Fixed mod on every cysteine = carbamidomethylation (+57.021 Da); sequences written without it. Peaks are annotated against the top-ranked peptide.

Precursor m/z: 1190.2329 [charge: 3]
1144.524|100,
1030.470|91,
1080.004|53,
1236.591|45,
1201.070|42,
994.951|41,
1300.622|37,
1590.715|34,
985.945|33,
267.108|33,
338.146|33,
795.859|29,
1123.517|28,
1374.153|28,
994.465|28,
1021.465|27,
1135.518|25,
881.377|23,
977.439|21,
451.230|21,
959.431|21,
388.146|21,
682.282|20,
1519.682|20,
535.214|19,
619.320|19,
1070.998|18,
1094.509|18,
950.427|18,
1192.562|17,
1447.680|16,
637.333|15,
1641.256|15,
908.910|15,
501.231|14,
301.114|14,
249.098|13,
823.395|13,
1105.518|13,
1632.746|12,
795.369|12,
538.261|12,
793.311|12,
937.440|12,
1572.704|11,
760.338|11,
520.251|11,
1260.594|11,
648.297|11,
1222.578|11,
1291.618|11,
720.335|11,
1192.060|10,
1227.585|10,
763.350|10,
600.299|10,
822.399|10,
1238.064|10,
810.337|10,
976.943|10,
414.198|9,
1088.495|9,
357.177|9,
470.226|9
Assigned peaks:
822.40 y8
267.11 b2
338.15 b3
451.23 b4
538.26 b5
637.33 b6
823.40 b8
937.44 b9
1260.59 b12
1519.68 b15
760.34 b15^2
1590.72 b16
795.86 b16^2
908.91 b18^2
959.43 b19^2
994.95 b20^2
1030.47 b21^2
1080.00 b22^2
1144.52 b23^2
1201.07 b24^2
1236.59 b25^2
1300.62 b26^2
1374.15 b27^2
1447.68 b28^2
1641.26 b32^2
249.10 b2-H2O
520.25 b5-H2O
619.32 b6-H2O
1105.52 b11-H2O
1572.70 b16-H2O
950.43 b19-H2O^2
985.95 b20-H2O^2
1021.47 b21-H2O^2
1071.00 b22-H2O^2
1135.52 b23-H2O^2
1192.06 b24-H2O^2
1192.56 b24-NH3^2
1227.59 b25-H2O^2
1291.62 b26-H2O^2
1632.75 b32-NH3^2
301.11 int GEN
357.18 int NEI
388.15 int GENS
414.20 int GNEI
470.23 int PETAA
ID: EHALSVGENSVHGSDAPETAAVEIAQFFSGNEIVG (prob. 0.99)
Molecular formula: C154H234N42O56
Mass error: +0.4 ppm
Matched intensity: 79%
Bonds covered: 22 of 34
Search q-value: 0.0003
Protein match: Nucleoside diphosphate kinase (ndk, A0ABX6EKF8)
Measured neutral mass: 3567.677 Da
Order taken from the database: E1-H2, G7-E8, S10-H12, G13-D15, P17-E18, S29-E32, I33-G35

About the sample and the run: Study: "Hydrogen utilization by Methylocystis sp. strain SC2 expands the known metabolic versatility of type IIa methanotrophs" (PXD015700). The sample was sourced from Methylocystis hydrogenophila. The study tests whether the type IIa methanotroph Methylocystis sp. strain SC2 can use hydrogen together with methane to raise biomass and protein yield. Cultures were grown at different CH4/O2 ratios with or without added H2, and their proteomes were compared by label-free proteomics. The sample: strain: SC2; material: cells. Digestion enzyme: trypsin. What were the spectra measured on? Q Exactive.